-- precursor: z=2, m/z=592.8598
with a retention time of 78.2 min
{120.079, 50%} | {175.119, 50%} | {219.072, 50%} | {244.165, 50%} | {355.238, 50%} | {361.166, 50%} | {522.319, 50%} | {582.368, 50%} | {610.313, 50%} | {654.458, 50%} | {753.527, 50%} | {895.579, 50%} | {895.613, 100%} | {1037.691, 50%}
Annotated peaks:
ion	m/z
y2 +PK	244.165
y6	654.458
y7 +V	753.527
y9 +AA	895.613
y11 +AA	1037.691
internal-AAVL	355.238
Top candidate: M[Oxidation]AAAAVLAIIPK
P(correct): 90%
Elemental formula: C54H97N13O14S
Monoisotopic mass: 1183.6999 Da
Precursor mass error: +4.4 ppm
Bond coverage: 5 of 11
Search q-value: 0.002
Organism: Chlamydomonas reinhardtii
Neutral mass: 1183.705 Da

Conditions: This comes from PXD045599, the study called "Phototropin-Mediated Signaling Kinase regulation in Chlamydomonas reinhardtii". Material from Chlamydomonas reinhardtii was analysed. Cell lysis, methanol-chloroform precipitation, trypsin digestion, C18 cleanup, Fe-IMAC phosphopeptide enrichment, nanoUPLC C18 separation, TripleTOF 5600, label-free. The digesting enzyme was trypsin. The spectra were recorded on TripleTOF 5600.